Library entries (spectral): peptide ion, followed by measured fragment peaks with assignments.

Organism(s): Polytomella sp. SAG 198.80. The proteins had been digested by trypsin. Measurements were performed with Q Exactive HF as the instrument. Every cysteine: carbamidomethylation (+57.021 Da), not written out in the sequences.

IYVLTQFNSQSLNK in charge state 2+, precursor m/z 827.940
129.101 2 y1-18
136.075 6 immonium Y
147.112 2 y1
185.164 2 int(VL-28)
187.143 1 int(LT-28)
197.127 1 int(LT-18)
213.159 3 int(VL)
215.138 2 int(LT)
216.097 1 int(SQ)
226.117 2
230.112 3 int(TQ)
235.142 2 int(YV-28)
244.128 1 y2-17
249.158 27 a2
261.154 7 y2
263.137 5 int(YV)
270.142 1
277.153 46 b2
296.195 1 int(VLT-18)
311.171 1
314.205 1 int(VLT)
325.187 2 int(LTQ-18)
331.199 1
343.195 1 int(LTQ)
347.228 1
349.146 1 int(FNS)
363.131 2
374.239 3 y3
376.220 21 b3
413.202 2
417.172 2 int(NSQS)
420.241 1
442.167 1
461.268 16 y4
486.226 1
491.217 1
512.243 3
524.258 2 y9-18^2
532.238 2
546.221 1
564.238 1
572.306 4
578.256 2
587.299 2
589.328 9 y5
659.318 6
670.297 3
676.357 23 y6
691.328 3
773.364 10
790.399 33 y7
920.433 12 y8-17
937.467 69 y8
967.492 11
1021.538 12
1048.501 31 y9-17
1065.535 39
1149.546 31 y10-17
1166.569 100 y10
1261.625 21
1279.651 74 y11
1378.711 31 y12
Confidence in the match: firm